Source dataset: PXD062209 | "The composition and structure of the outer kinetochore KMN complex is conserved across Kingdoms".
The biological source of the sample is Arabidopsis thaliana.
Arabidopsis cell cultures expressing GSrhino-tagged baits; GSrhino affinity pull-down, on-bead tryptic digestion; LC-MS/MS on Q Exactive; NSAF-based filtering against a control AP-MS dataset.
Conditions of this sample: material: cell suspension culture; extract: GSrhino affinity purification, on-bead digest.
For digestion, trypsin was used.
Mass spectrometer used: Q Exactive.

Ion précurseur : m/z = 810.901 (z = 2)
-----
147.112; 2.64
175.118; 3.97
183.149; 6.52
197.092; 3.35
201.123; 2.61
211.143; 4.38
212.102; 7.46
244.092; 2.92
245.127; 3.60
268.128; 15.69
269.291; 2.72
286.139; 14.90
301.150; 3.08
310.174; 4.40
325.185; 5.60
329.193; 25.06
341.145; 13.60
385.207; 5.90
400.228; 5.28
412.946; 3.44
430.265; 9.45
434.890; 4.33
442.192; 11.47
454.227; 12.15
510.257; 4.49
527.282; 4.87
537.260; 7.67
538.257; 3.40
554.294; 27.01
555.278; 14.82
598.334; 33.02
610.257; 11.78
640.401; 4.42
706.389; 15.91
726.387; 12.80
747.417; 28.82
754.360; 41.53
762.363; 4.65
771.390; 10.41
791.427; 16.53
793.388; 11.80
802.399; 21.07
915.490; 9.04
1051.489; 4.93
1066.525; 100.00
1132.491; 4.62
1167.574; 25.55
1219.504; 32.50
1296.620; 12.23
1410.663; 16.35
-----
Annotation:
y1 +R: 175.118
y3 +PG: 329.193
y4 +A: 400.228
y6 +PT: 598.334
y7 +Q: 726.387
y10 +PNE: 1066.525
y11 +T: 1167.574
y12 +E: 1296.620
y13 +N: 1410.663
y14^2 +P: 754.360
b2 +LP: 211.143
b3 +N: 325.185
b4 +E: 454.227
b5 +T: 555.278
b5-H2O: 537.260
b5-NH3: 538.257
a2: 183.149
a5: 527.282
parent-NH3^2: 802.399
PN internal: 212.102
NE internal: 244.092
PNE internal: 341.145
PNET internal: 442.192
Candidates, best first:
- LPNETPNEQPTAPGR: 99%
Formula: C68H109N21O25 | Intensity explained: 60% | Backbone bonds with an ion: 10 of 14